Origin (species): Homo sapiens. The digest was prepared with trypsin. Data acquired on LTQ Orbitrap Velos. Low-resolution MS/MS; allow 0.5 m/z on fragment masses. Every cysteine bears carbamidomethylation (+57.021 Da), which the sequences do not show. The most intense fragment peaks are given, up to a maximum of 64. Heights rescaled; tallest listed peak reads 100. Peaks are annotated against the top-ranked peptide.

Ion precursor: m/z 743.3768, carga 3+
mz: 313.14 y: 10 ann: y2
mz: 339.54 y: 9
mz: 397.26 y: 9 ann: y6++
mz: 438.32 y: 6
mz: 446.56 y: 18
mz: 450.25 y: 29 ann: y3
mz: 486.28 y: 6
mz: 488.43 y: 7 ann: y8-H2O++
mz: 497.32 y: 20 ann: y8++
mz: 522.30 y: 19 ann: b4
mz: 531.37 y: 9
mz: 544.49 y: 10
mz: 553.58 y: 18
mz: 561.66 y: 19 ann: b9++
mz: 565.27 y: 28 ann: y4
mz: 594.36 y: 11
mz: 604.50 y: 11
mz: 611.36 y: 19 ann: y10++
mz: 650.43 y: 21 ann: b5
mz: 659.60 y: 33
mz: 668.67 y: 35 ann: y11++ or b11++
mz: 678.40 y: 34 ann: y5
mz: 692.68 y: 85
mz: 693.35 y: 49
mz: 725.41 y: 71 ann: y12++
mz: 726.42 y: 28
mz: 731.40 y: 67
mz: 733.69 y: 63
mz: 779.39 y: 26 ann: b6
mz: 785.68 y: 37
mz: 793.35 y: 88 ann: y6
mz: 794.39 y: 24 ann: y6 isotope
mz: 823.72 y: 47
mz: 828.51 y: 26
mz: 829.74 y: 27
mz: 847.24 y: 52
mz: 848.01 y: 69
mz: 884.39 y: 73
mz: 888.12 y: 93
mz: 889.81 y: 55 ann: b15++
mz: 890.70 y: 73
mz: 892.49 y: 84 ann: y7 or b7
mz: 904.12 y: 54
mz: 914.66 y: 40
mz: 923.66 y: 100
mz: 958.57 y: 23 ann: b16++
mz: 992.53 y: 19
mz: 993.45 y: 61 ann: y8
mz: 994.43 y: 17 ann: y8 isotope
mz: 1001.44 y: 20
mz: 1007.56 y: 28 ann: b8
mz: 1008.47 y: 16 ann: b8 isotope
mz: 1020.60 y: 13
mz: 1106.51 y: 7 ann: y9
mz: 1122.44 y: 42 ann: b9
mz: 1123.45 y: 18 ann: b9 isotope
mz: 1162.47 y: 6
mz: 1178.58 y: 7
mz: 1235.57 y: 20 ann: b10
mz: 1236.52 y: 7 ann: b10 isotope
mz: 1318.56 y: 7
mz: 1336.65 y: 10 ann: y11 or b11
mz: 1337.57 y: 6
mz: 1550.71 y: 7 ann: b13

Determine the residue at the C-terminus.
Arginine, written R.

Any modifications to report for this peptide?
Yes, it bears a heavy SILAC label on R2 and a heavy SILAC label on R18.

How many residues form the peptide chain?
Length: 18 residues.

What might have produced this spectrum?
NR(+10)LQQELDDLTVDLDHQR(+10)
Match confidence: 99%